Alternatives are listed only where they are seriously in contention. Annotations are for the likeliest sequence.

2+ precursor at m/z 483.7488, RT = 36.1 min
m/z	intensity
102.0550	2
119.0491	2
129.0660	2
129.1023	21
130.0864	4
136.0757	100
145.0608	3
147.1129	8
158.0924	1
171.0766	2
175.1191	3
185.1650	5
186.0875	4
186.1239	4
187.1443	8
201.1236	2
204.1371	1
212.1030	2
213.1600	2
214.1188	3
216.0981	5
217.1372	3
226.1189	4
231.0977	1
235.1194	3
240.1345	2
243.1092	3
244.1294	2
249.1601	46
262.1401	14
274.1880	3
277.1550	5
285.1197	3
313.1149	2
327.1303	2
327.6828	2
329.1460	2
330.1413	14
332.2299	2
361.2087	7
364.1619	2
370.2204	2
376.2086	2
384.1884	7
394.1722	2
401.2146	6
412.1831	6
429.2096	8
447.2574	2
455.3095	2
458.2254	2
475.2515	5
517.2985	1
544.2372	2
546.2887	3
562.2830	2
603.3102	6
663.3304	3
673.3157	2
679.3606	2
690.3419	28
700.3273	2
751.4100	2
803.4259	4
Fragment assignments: {"147.1129": "y1", "262.1401": "y2", "361.2087": "y3", "475.2515": "y4", "546.2887": "y5", "603.3102": "y6", "690.3419": "y7", "803.4259": "y8", "277.1550": "b2", "129.1023": "y1-H2O", "130.0864": "y1-NH3", "244.1294": "y2-H2O", "458.2254": "y4-NH3", "673.3157": "y7-NH3", "249.1601": "a2", "129.0660": "int(GA)", "145.0608": "int(SG)", "158.0924": "int(AN-CO)", "186.0875": "int(AN)", "186.1239": "int(NV-CO)", "201.1236": "int(LS)", "214.1188": "int(NV)", "216.0981": "int(SGA)", "243.1092": "int(GAN)", "329.1460": "int(NVD)", "330.1413": "int(SGAN)", "136.0757": "imm(Y)"}
Match: YLSGANVDK
ID confidence: 99%
Modifications: none
Chemical formula: C42H67N11O15
Error: +1.3 ppm
Protein's organism: Fusobacterium nucleatum
Observed mass: 965.483 Da
Order not shown by the fragments: none
Further peaks fit a co-eluting peptide: VLYPNDSTDDGKK, 3+, precursor 484.57. Ions: b2 213.1600, y3 332.2299, y4 447.2574, y5 562.2830, y6 663.3304

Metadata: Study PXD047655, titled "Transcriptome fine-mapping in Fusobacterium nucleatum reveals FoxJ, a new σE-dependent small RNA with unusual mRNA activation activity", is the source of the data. The sample under study is from Fusobacterium nucleatum subsp. nucleatum ATCC 23726. Conditions of this sample: strain: ATCC 23726; material: cells; genome: NZ_CP028109.1. The peptides come from proteins digested with trypsin. Instrument: Orbitrap Fusion; fragmentation: HCD.